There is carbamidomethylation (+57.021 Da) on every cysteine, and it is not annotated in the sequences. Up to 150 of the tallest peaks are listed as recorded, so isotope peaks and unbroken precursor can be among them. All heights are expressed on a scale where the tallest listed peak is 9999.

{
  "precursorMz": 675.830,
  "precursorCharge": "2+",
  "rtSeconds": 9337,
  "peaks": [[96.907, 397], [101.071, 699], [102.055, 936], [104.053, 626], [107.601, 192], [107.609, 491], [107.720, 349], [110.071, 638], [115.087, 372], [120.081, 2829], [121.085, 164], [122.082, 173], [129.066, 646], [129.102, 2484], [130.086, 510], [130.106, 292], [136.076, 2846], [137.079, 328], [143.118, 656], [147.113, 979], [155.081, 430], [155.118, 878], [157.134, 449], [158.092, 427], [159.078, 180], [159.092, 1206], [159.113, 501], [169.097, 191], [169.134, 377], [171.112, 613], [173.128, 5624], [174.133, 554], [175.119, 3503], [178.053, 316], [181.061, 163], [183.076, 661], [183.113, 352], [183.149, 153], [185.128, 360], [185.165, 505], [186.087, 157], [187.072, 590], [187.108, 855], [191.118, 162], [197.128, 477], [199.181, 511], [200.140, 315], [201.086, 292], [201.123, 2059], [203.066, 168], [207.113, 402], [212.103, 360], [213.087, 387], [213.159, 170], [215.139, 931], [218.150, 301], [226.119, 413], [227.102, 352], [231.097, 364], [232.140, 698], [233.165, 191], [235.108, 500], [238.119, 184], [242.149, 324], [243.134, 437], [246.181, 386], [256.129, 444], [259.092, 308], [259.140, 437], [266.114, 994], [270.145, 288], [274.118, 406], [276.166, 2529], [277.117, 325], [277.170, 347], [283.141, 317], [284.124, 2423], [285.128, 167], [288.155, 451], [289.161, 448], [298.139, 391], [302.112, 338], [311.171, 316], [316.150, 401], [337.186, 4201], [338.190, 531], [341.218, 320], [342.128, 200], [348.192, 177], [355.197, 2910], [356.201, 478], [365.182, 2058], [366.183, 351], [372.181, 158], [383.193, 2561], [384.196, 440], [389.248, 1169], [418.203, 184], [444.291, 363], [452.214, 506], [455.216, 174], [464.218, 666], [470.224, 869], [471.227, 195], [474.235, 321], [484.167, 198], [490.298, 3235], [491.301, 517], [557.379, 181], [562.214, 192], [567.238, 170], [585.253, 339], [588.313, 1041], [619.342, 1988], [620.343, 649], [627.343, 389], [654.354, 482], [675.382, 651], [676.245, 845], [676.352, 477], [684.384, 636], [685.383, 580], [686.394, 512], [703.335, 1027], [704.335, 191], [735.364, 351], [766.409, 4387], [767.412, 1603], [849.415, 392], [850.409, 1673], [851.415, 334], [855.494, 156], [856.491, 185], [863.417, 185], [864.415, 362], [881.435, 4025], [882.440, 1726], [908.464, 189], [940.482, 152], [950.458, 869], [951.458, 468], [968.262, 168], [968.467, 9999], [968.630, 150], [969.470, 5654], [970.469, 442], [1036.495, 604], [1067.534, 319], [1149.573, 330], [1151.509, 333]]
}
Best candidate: [Gln->pyro-Glu]-QATVSDFETITR
Posterior probability: 99%
Monoisotopic mass: 1349.6463 Da; Intensity explained: 63%; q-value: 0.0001; Neutral mass: 1349.645 Da; Order not fixed by the main ion series: Q1-A2
Fragment assignments:
y1 175.119
y2 276.166
y3 389.248
y4 490.298
y5 619.342
y6 766.409
y7 881.435
y8 968.467
y9 1067.534
b2 183.076
b3 284.124
b4 383.193
b5 470.224
b6 585.253
y1-NH3 158.092
y2-NH3 259.140
y7-H2O 863.417
y7-NH3 864.415
y8-H2O 950.458
b3-H2O 266.114
b4-H2O 365.182
b5-H2O 452.214
b6-H2O 567.238
a2 155.081
a3 256.129
a4 355.197
int(VS-CO) 159.113
int(VS-H2O) 169.097
int(TV-CO) 173.128
int(TV-H2O) 183.113
int(VS) 187.108
int(TI-H2O) 197.128
int(TV) 201.123
int(SD) 203.066
int(ET-H2O) 213.087
int(TI) 215.139
int(ET) 231.097
int(TVS-H2O) 270.145
int(FE) 277.117
int(TVS) 288.155
imm. Q 101.071
imm. E 102.055
imm. F 120.081
imm. F M+1 121.085
int(TV-CO) M+1 174.133
y2 M+1 277.170
b3 M+1 285.128
a4 M+1 356.201
b4-H2O M+1 366.183
b4 M+1 384.196
b5 M+1 471.227
y4 M+1 491.301
y5 M+1 620.343
y6 M+1 767.412
y7 M+1 882.440
y8-H2O M+1 951.458
y8 M+1 969.470
y8 M+2 970.469

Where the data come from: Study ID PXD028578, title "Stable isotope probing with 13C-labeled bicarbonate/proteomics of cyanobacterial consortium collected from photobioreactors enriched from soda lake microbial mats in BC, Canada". Conditions of this sample: organism: cyanobacterial consortium (Candidatus Phormidium alkaliphilum with heterotrophic bacteria); material: cell pellet; treatment: 13C-bicarbonate (2% 13C); setting: stirred photobioreactor, 16:8 h light:dark. Digestion was done with trypsin. Instrument used: Q Exactive. Fragmentation used: HCD.